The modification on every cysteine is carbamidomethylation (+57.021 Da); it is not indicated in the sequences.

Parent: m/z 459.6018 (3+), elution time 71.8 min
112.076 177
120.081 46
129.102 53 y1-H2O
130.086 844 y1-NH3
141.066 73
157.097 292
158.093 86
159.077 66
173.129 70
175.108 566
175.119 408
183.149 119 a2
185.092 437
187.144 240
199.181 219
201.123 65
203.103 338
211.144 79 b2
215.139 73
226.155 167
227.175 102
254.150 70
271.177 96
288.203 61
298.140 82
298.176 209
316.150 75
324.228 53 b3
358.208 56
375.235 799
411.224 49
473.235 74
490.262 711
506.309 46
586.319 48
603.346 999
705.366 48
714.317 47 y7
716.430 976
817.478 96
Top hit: IPIIIISGNHDGK
Chance of being right: 90%
Also possible: none in contention
Modifications: none; Elemental formula: C62H105N17O18; Calculated monoisotopic mass: 1375.7823 Da; Share of listed intensity explained: 13%; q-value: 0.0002; Protein match: Nuclease SbcCD subunit D (sbcD, A0A641AAQ1); Observed mass: 1375.784 Da
Probable co-eluting peptide: TTLLDSIR, 2+, precursor 459.77. Ions: 175.119 = y1, 203.103 = b2, 288.203 = y2, 375.235 = y3, 490.262 = y4, 603.346 = y5, 716.430 = y6, 817.478 = y7

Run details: Organism: Staphylococcus aureus. Experimental condition: strain: SA191REV (sequence type 239); material: cells; medium: LB. The protease here was trypsin. Instrument: Q Exactive HF.